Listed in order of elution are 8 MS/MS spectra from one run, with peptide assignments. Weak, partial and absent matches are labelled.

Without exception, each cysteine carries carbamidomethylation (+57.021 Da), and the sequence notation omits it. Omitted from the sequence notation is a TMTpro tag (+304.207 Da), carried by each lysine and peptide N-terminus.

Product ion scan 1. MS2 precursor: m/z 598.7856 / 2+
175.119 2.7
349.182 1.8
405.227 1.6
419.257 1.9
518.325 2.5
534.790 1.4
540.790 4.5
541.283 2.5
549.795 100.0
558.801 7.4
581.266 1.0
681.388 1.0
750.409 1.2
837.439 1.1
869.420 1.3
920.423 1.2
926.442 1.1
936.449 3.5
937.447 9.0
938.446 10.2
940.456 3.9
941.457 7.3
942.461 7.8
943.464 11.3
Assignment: NVYS(+79.97)SSR
Match probability: 0.95
Bonds covered: 5 of 6
Measured neutral mass: 1195.557 Da
Marked peaks: 175.119 -> y1, 349.182 -> y3, 419.257 -> b1, 518.325 -> b2, 549.795 -> p-H3PO4++, 581.266 -> y5-H3PO4, 681.388 -> b3, 750.409 -> b4-H3PO4, 837.439 -> b5-H3PO4

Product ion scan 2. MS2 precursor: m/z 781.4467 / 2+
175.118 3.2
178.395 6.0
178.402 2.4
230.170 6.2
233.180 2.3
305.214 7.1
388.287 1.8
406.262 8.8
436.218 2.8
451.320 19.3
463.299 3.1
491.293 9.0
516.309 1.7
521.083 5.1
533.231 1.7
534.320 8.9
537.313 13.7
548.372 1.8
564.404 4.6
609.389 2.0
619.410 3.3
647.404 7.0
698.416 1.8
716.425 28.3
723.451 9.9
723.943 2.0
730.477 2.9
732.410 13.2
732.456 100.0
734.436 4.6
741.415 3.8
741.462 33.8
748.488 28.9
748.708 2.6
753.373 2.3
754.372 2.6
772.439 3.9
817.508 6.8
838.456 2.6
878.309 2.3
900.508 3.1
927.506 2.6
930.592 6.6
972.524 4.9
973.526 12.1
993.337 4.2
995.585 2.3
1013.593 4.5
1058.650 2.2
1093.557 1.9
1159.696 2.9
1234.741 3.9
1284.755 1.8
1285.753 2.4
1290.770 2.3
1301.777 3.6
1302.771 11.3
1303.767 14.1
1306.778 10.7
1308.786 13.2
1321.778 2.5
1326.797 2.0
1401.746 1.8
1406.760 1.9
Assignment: TQLS(+79.97)PSIK
Match probability: 0.98
Bonds covered: 6 of 7
Measured neutral mass: 1560.879 Da
Marked peaks: 305.214 -> cleaved tag, 406.262 -> b1, 451.320 -> y1, 516.309 -> b2-H2O, 534.320 -> b2, 564.404 -> y2, 619.410 -> a3, 647.404 -> b3, 716.425 -> b4-H3PO4, 730.477 -> y4-H2O, 732.456 -> p-H3PO4++, 748.488 -> y4, 772.439 -> p-H2O++, 817.508 -> y5-H3PO4, 900.508 -> b6-H3PO4, 930.592 -> y6-H3PO4, 1013.593 -> b7-H3PO4, 1058.650 -> y7-H3PO4, 1093.557 -> b7-H2O

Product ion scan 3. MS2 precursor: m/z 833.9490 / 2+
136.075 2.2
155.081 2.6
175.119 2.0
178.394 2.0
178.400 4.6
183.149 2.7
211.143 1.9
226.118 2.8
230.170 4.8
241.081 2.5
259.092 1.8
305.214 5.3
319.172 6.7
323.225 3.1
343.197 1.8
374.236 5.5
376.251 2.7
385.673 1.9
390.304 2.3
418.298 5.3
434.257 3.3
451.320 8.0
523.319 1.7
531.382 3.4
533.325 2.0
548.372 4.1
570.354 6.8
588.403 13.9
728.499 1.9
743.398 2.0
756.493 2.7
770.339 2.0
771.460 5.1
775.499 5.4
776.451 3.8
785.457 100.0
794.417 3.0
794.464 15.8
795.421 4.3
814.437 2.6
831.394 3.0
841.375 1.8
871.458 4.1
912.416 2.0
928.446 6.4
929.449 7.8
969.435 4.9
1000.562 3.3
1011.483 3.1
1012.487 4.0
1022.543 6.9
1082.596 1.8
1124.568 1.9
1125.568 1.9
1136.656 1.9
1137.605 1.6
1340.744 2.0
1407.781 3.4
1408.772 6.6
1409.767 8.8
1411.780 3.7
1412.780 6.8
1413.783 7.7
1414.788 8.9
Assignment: AFMGT(+79.97)PVQK
Match probability: 0.90
Bonds covered: 4 of 8
Measured neutral mass: 1665.883 Da
Marked peaks: 305.214 -> cleaved tag, 376.251 -> b1, 451.320 -> y1, 523.319 -> b2, 775.499 -> y4, 794.417 -> b5-H3PO4

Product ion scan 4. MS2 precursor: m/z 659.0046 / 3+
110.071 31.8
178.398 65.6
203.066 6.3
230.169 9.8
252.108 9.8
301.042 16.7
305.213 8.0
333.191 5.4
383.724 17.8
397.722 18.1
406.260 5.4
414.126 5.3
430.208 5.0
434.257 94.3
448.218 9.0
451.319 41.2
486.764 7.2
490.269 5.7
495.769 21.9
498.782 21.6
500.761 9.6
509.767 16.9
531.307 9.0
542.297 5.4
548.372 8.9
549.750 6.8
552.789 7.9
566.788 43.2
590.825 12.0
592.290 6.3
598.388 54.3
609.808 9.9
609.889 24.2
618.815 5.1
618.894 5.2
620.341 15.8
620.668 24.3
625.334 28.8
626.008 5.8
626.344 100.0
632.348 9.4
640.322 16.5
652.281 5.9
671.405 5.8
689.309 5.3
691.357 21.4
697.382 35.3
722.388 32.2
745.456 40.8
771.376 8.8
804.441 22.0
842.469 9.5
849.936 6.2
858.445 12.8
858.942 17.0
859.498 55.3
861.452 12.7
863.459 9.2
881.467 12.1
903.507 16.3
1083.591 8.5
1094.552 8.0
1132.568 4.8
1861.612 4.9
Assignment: EPPS(+79.97)PSHNFFK
Match probability: 0.99
Bonds covered: 9 of 10
Measured neutral mass: 1973.992 Da
Marked peaks: 110.071 -> immonium H, 252.108 -> int HN, 305.213 -> cleaved tag, 406.260 -> a1, 434.257 -> b1, 451.319 -> y1, 490.269 -> y5-NH3++, 498.782 -> y5++, 509.767 -> b7-H3PO4++, 531.307 -> b2, 542.297 -> y6++, 549.750 -> b7-H2O++, 566.788 -> b8-H3PO4++, 590.825 -> y7++, 598.388 -> y2, 625.334 -> y8-H3PO4++, 626.344 -> p-H3PO4+++, 640.322 -> b9-H3PO4++, 689.309 -> b9++, 697.382 -> b4-H3PO4, 722.388 -> y10-H3PO4++, 745.456 -> y3, 771.376 -> y10++, 842.469 -> y4-NH3, 859.498 -> y4, 881.467 -> b6-H3PO4, 1083.591 -> y6, 1132.568 -> b8-H3PO4

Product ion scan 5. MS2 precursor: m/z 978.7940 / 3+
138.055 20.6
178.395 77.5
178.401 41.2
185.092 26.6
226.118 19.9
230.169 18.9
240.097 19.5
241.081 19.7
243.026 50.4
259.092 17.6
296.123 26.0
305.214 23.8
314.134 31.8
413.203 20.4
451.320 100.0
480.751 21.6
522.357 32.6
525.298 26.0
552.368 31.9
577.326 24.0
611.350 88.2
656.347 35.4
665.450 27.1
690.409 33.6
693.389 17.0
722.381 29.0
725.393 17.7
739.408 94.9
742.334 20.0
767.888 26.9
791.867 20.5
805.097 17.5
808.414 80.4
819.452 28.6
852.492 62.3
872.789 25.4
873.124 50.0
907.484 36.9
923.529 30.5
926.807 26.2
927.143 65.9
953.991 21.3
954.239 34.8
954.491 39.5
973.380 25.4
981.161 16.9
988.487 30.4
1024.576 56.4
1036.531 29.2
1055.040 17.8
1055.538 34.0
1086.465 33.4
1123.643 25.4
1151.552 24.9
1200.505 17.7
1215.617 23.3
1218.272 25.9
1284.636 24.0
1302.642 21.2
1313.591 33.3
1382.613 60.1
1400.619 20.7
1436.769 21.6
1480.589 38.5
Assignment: SES(+79.97)TDS(+79.97)LGGLSPSEVTAIQCK
Match probability: 0.25
Other contenders: SEST(+79.97)DS(+79.97)LGGLSPSEVTAIQCK 0.20; S(+79.97)ES(+79.97)TDSLGGLSPSEVTAIQCK 0.15; S(+79.97)ESTDS(+79.97)LGGLSPSEVTAIQCK 0.15
The doubt is over which residue is modified.
Measured neutral mass: 2933.360 Da
Marked peaks (best match): 296.123 -> int PSE-H2O, 305.214 -> cleaved tag, 314.134 -> int PSE, 413.203 -> int PSEV, 451.320 -> y1, 611.350 -> y2, 722.381 -> y3-NH3, 739.408 -> y3, 852.492 -> y4, 923.529 -> y5, 973.380 -> b6-H3PO4, 1024.576 -> y6, 1086.465 -> b7-H3PO4, 1123.643 -> y7, 1200.505 -> b9-H3PO4, 1313.591 -> b10-H3PO4, 1400.619 -> b11-H3PO4, 1436.769 -> y10, 1480.589 -> b11-H2O

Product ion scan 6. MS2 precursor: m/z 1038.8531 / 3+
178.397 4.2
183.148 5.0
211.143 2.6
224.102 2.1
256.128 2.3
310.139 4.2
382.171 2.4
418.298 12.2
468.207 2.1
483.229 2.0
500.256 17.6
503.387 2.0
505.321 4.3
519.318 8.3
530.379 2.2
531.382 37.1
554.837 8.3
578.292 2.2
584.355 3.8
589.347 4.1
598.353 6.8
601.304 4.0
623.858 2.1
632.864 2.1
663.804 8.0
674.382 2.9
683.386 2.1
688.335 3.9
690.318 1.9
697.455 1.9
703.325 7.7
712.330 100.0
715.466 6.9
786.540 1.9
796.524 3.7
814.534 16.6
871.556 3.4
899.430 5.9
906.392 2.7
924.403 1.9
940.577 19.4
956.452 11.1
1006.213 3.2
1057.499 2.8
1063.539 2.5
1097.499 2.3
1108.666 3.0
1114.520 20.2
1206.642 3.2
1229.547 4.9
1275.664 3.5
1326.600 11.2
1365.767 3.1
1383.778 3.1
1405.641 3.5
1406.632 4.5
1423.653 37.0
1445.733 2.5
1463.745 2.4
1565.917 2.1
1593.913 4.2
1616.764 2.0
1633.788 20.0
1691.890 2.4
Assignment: LIPSVGS(+79.97)PASSTPLPPDGTGPNSTPNNR
Match probability: 0.99
Bonds covered: 17 of 27
Measured neutral mass: 3113.537 Da
Marked peaks: 183.148 -> int IP-CO, 211.143 -> int IP, 256.128 -> int PAS, 310.139 -> int PPD, 418.298 -> b1, 468.207 -> int PPDGT, 483.229 -> y4-NH3, 500.256 -> y4, 503.387 -> a2, 531.382 -> b2, 601.304 -> y5, 663.804 -> y13++, 688.335 -> y6, 697.455 -> b4-H2O, 703.325 -> y14-H2O++, 712.330 -> y14++, 715.466 -> b4, 786.540 -> a5, 796.524 -> b5-H2O, 814.534 -> b5, 871.556 -> b6, 899.430 -> y8, 940.577 -> b7-H3PO4, 956.452 -> y9, 1057.499 -> y10, 1097.499 -> y11-NH3, 1108.666 -> b9-H3PO4, 1114.520 -> y11, 1206.642 -> b9, 1229.547 -> y12, 1275.664 -> b10-H2O, 1326.600 -> y13, 1383.778 -> b12-H3PO4, 1405.641 -> y14-H2O, 1406.632 -> y14-NH3, 1423.653 -> y14, 1463.745 -> b12-H2O, 1593.913 -> b14-H3PO4, 1616.764 -> y16-NH3, 1633.788 -> y16, 1691.890 -> b14

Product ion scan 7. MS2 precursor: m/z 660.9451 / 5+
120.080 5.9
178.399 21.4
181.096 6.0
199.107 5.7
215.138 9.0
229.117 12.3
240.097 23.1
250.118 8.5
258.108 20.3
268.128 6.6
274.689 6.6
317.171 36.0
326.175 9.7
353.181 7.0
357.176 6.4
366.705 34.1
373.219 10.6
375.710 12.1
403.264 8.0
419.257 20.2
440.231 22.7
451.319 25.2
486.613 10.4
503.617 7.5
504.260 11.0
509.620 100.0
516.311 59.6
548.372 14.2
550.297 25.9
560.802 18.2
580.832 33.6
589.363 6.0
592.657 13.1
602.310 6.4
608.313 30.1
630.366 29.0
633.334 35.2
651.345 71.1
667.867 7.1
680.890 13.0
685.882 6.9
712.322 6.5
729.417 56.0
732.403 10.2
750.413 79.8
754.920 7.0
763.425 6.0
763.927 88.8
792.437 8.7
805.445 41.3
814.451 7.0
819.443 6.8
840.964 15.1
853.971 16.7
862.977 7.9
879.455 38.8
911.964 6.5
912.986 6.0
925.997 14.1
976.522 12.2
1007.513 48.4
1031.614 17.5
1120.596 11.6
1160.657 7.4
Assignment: NMTVEQLLTGSPTS(+79.97)PTVEPEKPTR
Match probability: 0.98
Bonds covered: 15 of 23
Measured neutral mass: 3299.689 Da
Marked peaks: 181.096 -> int PT-H2O, 199.107 -> int PT, 215.138 -> int LT, 229.117 -> int VE, 240.097 -> int EQ-H2O, 258.108 -> int EQ, 357.176 -> int VEQ, 373.219 -> y3, 403.264 -> y4++, 419.257 -> b1, 486.613 -> y10+++, 516.311 -> y6++, 550.297 -> b2, 580.832 -> y7++, 608.313 -> y13+++, 630.366 -> y8++, 633.334 -> b3-H2O, 651.345 -> b3, 680.890 -> y9++, 729.417 -> y10++, 732.403 -> b4-H2O, 750.413 -> b4, 763.927 -> y11-H3PO4++, 814.451 -> y12-H3PO4++, 862.977 -> y13-H3PO4++, 879.455 -> b5, 911.964 -> y13++, 1007.513 -> b6, 1031.614 -> y6, 1120.596 -> b7, 1160.657 -> y7

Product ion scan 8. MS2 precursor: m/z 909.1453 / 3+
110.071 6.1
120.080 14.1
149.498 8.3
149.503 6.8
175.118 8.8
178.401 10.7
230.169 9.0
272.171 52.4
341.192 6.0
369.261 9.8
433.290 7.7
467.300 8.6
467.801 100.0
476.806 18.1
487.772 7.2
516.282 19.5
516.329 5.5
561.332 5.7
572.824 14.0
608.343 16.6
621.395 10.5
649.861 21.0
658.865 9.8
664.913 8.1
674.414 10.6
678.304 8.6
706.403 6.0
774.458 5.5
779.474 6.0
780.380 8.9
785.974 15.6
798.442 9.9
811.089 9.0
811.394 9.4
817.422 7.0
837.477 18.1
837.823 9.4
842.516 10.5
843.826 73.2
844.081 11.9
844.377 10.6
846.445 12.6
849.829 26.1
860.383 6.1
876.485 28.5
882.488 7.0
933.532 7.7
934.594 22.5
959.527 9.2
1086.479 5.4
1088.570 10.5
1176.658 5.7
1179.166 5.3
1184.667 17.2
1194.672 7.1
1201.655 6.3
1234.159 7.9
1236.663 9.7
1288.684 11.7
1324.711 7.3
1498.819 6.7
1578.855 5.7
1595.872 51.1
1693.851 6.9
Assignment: KQS(+79.97)PPLSLEIYQTLS(+79.97)PR
Match probability: 0.98
Bonds covered: 5 of 16
Measured neutral mass: 2724.414 Da
Marked peaks: 175.118 -> y1, 272.171 -> y2, 341.192 -> y3-H3PO4, 369.261 -> b1++, 433.290 -> b2++, 467.801 -> b3-H3PO4++, 516.329 -> b4-H3PO4++, 621.395 -> b6-H3PO4++, 664.913 -> b7-H3PO4++, 785.974 -> b9-H3PO4++, 798.442 -> y14-H3PO4++, 842.516 -> b10-H3PO4++, 846.445 -> y7-H3PO4, 876.485 -> p-H3PO4+++, 934.594 -> b3-H3PO4, 959.527 -> y8-H3PO4, 1088.570 -> y9-H3PO4, 1201.655 -> y10-H3PO4, 1288.684 -> y11-H3PO4, 1498.819 -> y13-H3PO4, 1595.872 -> y14-H3PO4, 1693.851 -> y14

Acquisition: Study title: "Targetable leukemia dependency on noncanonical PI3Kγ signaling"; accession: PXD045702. Source organism: Homo sapiens. The sample: extract: phosphopeptide enrichment (Fe-NTA). Protease used: trypsin. Instrument and fragmentation method: Orbitrap Fusion Lumos, HCD.